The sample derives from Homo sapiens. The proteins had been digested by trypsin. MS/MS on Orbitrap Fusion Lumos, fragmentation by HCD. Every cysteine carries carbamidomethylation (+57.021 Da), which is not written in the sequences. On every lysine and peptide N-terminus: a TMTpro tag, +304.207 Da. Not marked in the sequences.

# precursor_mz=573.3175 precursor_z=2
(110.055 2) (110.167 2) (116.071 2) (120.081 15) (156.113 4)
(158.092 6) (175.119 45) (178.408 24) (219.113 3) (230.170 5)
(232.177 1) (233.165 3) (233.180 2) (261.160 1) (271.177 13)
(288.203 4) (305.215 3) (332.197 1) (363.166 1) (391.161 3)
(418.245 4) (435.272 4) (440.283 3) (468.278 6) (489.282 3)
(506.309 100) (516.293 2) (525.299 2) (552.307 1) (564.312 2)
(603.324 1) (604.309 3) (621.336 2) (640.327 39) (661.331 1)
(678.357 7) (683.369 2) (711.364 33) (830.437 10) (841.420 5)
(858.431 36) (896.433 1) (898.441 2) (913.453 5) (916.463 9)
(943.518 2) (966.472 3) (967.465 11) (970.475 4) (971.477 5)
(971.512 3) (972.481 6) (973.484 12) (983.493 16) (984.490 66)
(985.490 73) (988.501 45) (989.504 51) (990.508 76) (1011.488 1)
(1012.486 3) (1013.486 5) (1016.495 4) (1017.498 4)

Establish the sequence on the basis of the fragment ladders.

Precursor m/z = 573.3175, charge = 2+, neutral mass = 1144.620 Da.

y series, C-terminal residue first, counted from water plus a proton (19.018):
y1 175.119: +156.101 = R
y2 288.203: +113.084 = L/I
y3 435.272: +147.069 = F
y4 506.309: +71.037 = A
y5 621.336: +115.027 = D
y6 678.357: +57.021 = G
Difference between MH+ and the last y ion: 467.27 = Y with the terminal +304.21

In the b series, reading runs from the N-terminus and begins at a proton (1.007):
b1 468.278: +467.271 = Y with the terminal +304.21
b2 525.299: +57.021 = G
b3 640.327: +115.028 = D
b4 711.364: +71.037 = A
b5 858.431: +147.067 = F
b6 971.512: +113.081 = L/I
Gap between the last b ion and the whole peptide (MH+, less water): 156.11 = R

Peptide matched to the spectrum: YGDAFIR, computed mass 1144.620 Da. The mass differences alone cannot distinguish L from I.

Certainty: 0.99
Interpreted peaks: 175.119 -> y1; 288.203 -> y2; 435.272 -> y3; 506.309 -> y4; 621.336 -> y5; 678.357 -> y6; 468.278 -> b1; 525.299 -> b2; 640.327 -> b3; 711.364 -> b4; 858.431 -> b5; 971.512 -> b6; 158.092 -> y1-NH3; 271.177 -> y2-NH3; 418.245 -> y3-NH3; 489.282 -> y4-NH3; 603.324 -> y5-H2O; 604.309 -> y5-NH3; 661.331 -> y6-NH3; 440.283 -> a1; 683.369 -> a4; 830.437 -> a5; 943.518 -> a6; 564.312 -> p-H2O^2; 219.113 -> internal AF; 233.165 -> internal FI-CO; 261.160 -> internal FI; 332.197 -> internal AFI; 391.161 -> internal GDAF; 120.081 -> immonium F; 305.215 -> cleaved tag